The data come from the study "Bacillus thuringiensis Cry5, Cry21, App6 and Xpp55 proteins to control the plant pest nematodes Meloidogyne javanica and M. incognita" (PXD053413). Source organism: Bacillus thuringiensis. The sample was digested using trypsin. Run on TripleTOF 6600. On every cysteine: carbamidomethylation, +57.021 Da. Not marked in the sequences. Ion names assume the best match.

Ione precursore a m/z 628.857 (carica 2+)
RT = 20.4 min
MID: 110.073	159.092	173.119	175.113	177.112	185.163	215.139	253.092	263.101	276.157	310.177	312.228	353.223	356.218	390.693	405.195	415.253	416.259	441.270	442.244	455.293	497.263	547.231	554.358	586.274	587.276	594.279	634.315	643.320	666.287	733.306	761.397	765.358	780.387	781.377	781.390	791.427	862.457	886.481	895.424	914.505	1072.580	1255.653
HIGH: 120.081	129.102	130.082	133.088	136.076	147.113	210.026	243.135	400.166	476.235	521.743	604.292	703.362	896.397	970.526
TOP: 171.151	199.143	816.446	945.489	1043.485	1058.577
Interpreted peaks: 129.10 = y1-H2O, 147.11 = y1, 171.15 = a2, 199.14 = b2, 215.14 = int IE-CO, 243.14 = int IE, 276.16 = y2, 312.23 = b3, 356.22 = int IEL, 405.20 = y3, 441.27 = b4, 476.24 = y4, 554.36 = b5, 586.27 = y5-H2O, 587.28 = y5-NH3, 604.29 = y5, 703.36 = y6, 816.45 = y7, 945.49 = y8, 1058.58 = y9
Possible sequences:
1. VVIELVQAEEK (confidence 99%)
Monoisotopic mass: 1255.7024 Da | Explained intensity: 47% | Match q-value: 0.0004 | Observed mass: 1255.699 Da | Stretches of unproven order: none